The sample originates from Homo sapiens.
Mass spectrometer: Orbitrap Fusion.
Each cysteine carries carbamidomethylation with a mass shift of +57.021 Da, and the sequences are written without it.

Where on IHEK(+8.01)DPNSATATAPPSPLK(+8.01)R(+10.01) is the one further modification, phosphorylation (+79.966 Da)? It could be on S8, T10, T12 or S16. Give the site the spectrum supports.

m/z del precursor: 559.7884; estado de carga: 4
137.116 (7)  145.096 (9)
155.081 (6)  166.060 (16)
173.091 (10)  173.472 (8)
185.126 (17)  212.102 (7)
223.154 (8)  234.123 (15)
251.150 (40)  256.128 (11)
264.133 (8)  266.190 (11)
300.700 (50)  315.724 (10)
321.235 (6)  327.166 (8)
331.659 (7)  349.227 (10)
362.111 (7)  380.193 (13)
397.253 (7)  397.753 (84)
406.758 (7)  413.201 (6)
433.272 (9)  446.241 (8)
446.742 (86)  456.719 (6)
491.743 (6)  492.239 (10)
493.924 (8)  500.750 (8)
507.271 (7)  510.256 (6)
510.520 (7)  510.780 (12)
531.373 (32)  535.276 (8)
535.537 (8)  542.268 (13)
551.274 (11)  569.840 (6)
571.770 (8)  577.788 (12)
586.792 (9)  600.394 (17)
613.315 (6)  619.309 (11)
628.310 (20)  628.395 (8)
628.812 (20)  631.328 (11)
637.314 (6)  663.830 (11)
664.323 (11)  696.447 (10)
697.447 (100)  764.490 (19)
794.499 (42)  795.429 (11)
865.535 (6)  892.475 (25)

Site assignment: S16 (IHEK(+8.01)DPNSATATAPPS(+79.97)PLK(+8.01)R(+10.01)). With the modification on S16 there is a fit to y7++ at 446.742, y6 at 795.429 and y7 at 892.475; with it on T12 there is not. On the basis of y7++ at 446.742, b10++ at 551.274 and y7 at 892.475, the site that fits is S16, not T10. Looking at y7++ at 446.742, b10++ at 551.274 and y7 at 892.475, the match is with S16, not with S8.

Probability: 99%
Labelled peaks: 697.447: y6-H3PO4, 446.742: y7++, 397.753: y7-H3PO4++, 300.700: y5-H3PO4++, 794.499: y7-H3PO4, 251.150: b2, 531.373: y4, 892.475: y7, 628.812: b12-H2O++ iso1, 628.310: b12-H2O++, 600.394: y5-H3PO4, 185.126: y1, 542.268: b10-H2O++, 380.193: b3, 577.788: b11-H2O++, 631.328: b5, 551.274: b10++, 266.190: y4++, 795.429: y6, 664.323: b13-NH3++, 663.830: b13-H2O++, 349.227: y6-H3PO4++, 492.239: b9-NH3++, 173.091: int AT, 145.096: int AT-CO, 586.792: b11++, 433.272: y8-H3PO4++, 223.154: a2, 500.750: b9++, 212.102: int PN, 362.111: int PPS(+79.97), 865.535: y8-H3PO4, 491.743: b9-H2O++, 413.201: b7-NH3++, 637.314: b12++, 155.081: int AT-H2O, 569.840: y11-H3PO4++, 456.719: b8-NH3++, 321.235: y2, 613.315: b5-H2O